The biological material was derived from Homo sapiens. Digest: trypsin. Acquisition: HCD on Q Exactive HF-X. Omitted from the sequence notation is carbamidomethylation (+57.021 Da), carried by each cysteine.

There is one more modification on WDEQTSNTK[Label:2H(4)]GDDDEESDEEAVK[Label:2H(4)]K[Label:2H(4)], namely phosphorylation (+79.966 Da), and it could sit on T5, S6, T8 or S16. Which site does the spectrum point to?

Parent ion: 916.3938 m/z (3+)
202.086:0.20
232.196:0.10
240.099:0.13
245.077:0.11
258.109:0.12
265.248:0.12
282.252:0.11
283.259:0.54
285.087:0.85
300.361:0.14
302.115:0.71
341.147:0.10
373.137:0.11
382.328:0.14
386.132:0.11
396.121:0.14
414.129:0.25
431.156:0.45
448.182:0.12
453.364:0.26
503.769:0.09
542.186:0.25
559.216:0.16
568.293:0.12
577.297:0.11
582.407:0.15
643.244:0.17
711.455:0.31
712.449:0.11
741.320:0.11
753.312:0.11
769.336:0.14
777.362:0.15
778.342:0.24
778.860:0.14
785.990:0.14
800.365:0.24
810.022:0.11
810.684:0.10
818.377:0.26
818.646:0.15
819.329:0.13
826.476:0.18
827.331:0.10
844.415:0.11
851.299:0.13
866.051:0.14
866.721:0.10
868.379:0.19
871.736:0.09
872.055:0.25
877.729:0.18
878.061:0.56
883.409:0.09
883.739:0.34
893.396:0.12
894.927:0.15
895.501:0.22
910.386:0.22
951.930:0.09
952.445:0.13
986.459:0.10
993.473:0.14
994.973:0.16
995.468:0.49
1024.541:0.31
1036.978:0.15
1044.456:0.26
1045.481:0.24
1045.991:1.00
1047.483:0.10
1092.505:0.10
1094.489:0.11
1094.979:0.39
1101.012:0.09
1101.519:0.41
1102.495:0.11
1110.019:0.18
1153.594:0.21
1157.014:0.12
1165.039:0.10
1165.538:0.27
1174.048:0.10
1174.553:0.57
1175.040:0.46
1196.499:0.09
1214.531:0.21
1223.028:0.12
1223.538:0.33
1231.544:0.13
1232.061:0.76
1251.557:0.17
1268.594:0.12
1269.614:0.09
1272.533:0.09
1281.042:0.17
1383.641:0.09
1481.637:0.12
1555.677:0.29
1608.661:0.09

y15++ at 893.396, y8+ at 993.473 and y10+ at 1251.557 can be explained by S16 but not by T8. The assignment to S16 agrees with y15++ at 893.396, y8+ at 993.473 and y10+ at 1251.557, while the assignment to S6 does not. The assignment to S16 agrees with y8+ at 993.473, y18++ at 1044.456 and y10+ at 1251.557, while the assignment to T5 does not. So it is S16: WDEQTSNTK[Label:2H(4)]GDDDEES[Phospho]DEEAVK[Label:2H(4)]K[Label:2H(4)].

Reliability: 99%
Fragment matches:
| m/z | ion |
|---|---|
| 1045.991 | y19-H3PO4++ |
| 1232.061 | y22-H3PO4++ |
| 302.115 | b2+ |
| 1174.553 | y21-H3PO4++ |
| 283.259 | y2+ |
| 995.468 | y18-H3PO4++ |
| 431.156 | b3+ |
| 1094.979 | y19++ |
| 883.739 | p-H3PO4+++ |
| 1223.538 | y21++ |
| 711.455 | y6+ |
| 1024.541 | y9-H3PO4+ |
| 1555.677 | y14-H3PO4+ |
| 1044.456 | y18++ |
| 453.364 | y4+ |
| 542.186 | b4-NH3+ |
| 778.342 | y14-H3PO4++ |
| 895.501 | y8-H3PO4+ |
| 910.386 | p-H2O+++ |
| 1153.594 | y10-H3PO4+ |
| 1214.531 | y21-H2O++ |
| 826.476 | y7+ |
| 1110.019 | y20-H3PO4++ |
| 1251.557 | y10+ |
| 1281.042 | y22++ |
| 643.244 | b5-NH3+ |
| 559.216 | b4+ |
| 582.407 | y5+ |
| 894.927 | y16-H3PO4++ |
| 993.473 | y8+ |
| 382.328 | y3+ |
| 240.099 | internal-EQ-H2O |
| 258.109 | internal-EQ |
| 893.396 | y15++ |
| 265.248 | y2-H2O+ |
| 245.077 | internal-DE |
| 577.297 | y10-H3PO4++ |
| 844.415 | y15-H3PO4++ |
| 741.320 | y12++ |
| 373.137 | internal-DEQ |
| 827.331 | y14++ |
| 232.196 | internal-VK[Label:2H(4)] |
| 1383.641 | y12-H3PO4+ |
| 1272.533 | y22-NH3++ |